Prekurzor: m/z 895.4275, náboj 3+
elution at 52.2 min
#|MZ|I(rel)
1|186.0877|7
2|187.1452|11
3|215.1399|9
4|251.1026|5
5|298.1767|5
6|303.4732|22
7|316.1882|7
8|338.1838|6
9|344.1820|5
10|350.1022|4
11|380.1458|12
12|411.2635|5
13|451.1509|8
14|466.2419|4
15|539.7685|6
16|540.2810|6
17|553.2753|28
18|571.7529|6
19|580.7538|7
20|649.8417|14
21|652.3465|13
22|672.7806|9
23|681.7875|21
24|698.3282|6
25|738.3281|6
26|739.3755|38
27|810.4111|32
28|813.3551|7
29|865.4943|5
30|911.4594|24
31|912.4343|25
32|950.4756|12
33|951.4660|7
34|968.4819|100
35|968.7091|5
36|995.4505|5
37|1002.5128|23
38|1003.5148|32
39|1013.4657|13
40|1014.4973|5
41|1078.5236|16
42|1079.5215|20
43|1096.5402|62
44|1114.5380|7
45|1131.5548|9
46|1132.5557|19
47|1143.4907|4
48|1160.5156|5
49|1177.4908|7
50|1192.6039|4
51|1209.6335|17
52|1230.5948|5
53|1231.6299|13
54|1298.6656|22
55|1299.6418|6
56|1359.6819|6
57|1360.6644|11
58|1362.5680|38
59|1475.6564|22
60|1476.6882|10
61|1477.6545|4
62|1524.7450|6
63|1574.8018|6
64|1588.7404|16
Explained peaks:
mz,ion
338.1838,y2
466.2419,y3
553.2753,y4
652.3465,y5
739.3755,y6
810.4111,y7
911.4594,y8
968.4819,y9
1096.5402,y10
1209.6335,y11
186.0877,b2
698.3282,b6
813.3551,b7
912.4343,b8
1013.4657,b9
1160.5156,b10
580.7538,b10++
1362.5680,b12
681.7875,b12++
1475.6564,b13
738.3281,b13++
1588.7404,b14
950.4756,y9-H2O
951.4660,y9-NH3
1078.5236,y10-H2O
1079.5215,y10-NH3
539.7685,y10-H2O++
1192.6039,y11-NH3
995.4505,b9-H2O
1143.4907,b10-NH3
571.7529,b10-H2O++
672.7806,b12-H2O++
1524.7450,b14-CH4SO
350.1022,internal-M(ox)SD
451.1509,internal-TM(ox)SD
Possible sequences:
1. ANFEVHDVTM(ox)SDLLQGTASVSQYR [99%]
Elemental formula: C114H178N32O41S | Calculated mass: 2683.2548 Da | Cleavages seen: 17 of 23 | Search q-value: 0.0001 | Taxon: Drosophila melanogaster | Stretches of unproven order: A1-N2, F3-H6, S11-D12, Y23-R24

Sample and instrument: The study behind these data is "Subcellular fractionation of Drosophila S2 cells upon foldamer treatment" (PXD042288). The sample was sourced from Drosophila melanogaster. Sample conditions: material: cultured cells; medium: Schneider's Drosophila medium; time: 48 h. Proteins were cut into peptides with trypsin. Acquisition: HCD on Q Exactive HF.